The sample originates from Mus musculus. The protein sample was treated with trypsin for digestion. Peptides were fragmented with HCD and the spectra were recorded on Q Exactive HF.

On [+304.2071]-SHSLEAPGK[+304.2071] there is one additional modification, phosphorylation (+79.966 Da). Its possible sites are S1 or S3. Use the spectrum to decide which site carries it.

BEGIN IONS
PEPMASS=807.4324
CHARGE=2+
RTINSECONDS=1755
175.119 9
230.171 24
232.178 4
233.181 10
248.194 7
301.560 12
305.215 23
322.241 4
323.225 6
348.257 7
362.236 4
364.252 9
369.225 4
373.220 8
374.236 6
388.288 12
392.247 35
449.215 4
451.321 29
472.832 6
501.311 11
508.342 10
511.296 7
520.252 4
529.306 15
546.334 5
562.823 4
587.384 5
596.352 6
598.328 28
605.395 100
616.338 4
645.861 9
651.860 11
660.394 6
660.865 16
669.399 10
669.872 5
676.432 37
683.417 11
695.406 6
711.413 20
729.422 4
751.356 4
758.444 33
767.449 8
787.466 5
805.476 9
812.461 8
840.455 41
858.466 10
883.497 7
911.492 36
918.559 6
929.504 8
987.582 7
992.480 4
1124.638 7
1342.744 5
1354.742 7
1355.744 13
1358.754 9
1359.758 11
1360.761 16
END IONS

Modification site S3, peptide [+304.2071]-SHS[+79.9663]LEAPGK[+304.2071]. The observation of b1 at 392.247 and b2 at 529.306 is consistent with S3 and inconsistent with S1.

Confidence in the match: very strong
Annotation:
451.321 → y1
508.342 → y2
605.395 → y3
676.432 → y4
805.476 → y5
918.559 → y6
392.247 → b1
529.306 → b2
587.384 → y3-H2O
787.466 → y5-H2O
987.582 → y7-H3PO4
1124.638 → y8-H3PO4
562.823 → y8-H3PO4²⁺
511.296 → b2-H2O
598.328 → b3-H3PO4
711.413 → b4-H3PO4
840.455 → b5-H3PO4
911.492 → b6-H3PO4
364.252 → a1
501.311 → a2
758.444 → precursor-H3PO4²⁺
305.215 → intact tag